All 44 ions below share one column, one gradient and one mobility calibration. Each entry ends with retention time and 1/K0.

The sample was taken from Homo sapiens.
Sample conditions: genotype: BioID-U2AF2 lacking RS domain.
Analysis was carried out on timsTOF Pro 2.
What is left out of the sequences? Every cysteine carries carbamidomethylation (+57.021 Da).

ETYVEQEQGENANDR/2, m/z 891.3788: 31.8 min, 1/K0 1.068
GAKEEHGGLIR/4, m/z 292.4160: 26.1 min, 1/K0 0.700
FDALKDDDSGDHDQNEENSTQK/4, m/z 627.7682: 31.4 min, 1/K0 0.903
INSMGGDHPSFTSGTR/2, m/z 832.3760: 38.6 min, 1/K0 1.063
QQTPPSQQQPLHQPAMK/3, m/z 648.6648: 35.0 min, 1/K0 0.946
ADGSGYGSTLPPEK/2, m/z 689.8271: 40.6 min, 1/K0 0.996
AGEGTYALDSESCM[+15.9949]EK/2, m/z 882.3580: 40.5 min, 1/K0 1.082
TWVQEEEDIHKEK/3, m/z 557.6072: 37.0 min, 1/K0 0.863
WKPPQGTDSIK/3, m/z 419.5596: 39.3 min, 1/K0 0.803
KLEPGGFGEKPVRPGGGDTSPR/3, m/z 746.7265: 36.6 min, 1/K0 0.928
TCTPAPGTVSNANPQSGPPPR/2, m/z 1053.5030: 41.3 min, 1/K0 1.208
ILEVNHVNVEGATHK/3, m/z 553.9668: 41.8 min, 1/K0 0.865
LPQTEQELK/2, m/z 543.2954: 36.8 min, 1/K0 0.909
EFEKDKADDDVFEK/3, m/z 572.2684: 38.8 min, 1/K0 0.888
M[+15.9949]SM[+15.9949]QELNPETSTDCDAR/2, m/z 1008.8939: 38.6 min, 1/K0 1.159
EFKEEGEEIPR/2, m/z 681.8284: 39.4 min, 1/K0 0.978
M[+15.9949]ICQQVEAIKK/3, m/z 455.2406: 34.0 min, 1/K0 0.771
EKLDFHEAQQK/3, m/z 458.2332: 29.3 min, 1/K0 0.803
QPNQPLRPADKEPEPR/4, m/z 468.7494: 28.6 min, 1/K0 0.862
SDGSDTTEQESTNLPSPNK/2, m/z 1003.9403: 41.0 min, 1/K0 1.150
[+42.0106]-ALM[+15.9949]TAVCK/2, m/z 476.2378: 40.0 min, 1/K0 0.819
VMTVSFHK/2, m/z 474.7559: 38.3 min, 1/K0 0.866
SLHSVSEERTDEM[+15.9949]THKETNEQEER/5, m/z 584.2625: 14.3 min, 1/K0 0.857
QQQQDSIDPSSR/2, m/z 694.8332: 31.6 min, 1/K0 0.971
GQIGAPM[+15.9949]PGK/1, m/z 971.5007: 33.1 min, 1/K0 1.236
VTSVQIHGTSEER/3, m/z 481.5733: 31.8 min, 1/K0 0.835
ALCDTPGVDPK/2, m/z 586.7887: 40.0 min, 1/K0 0.920
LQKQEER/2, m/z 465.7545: 40.1 min, 1/K0 0.847
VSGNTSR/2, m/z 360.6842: 7.9 min, 1/K0 0.729
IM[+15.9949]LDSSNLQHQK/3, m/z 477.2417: 36.5 min, 1/K0 0.803
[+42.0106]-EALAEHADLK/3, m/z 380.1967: 42.3 min, 1/K0 0.744
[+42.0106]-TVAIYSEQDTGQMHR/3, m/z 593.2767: 41.6 min, 1/K0 0.918
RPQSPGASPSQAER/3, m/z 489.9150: 26.1 min, 1/K0 0.761
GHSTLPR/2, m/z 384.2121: 39.4 min, 1/K0 0.776
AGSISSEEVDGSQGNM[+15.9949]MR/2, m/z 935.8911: 39.5 min, 1/K0 1.098
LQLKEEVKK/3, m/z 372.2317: 26.9 min, 1/K0 0.704
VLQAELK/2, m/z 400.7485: 39.7 min, 1/K0 0.803
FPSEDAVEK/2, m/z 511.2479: 39.2 min, 1/K0 0.862
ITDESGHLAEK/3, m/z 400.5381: 29.8 min, 1/K0 0.773
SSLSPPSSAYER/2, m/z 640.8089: 41.8 min, 1/K0 0.965
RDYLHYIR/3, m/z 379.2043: 41.2 min, 1/K0 0.751
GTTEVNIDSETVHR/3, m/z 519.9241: 39.1 min, 1/K0 0.828
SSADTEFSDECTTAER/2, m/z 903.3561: 40.9 min, 1/K0 1.083
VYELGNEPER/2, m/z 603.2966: 41.8 min, 1/K0 0.933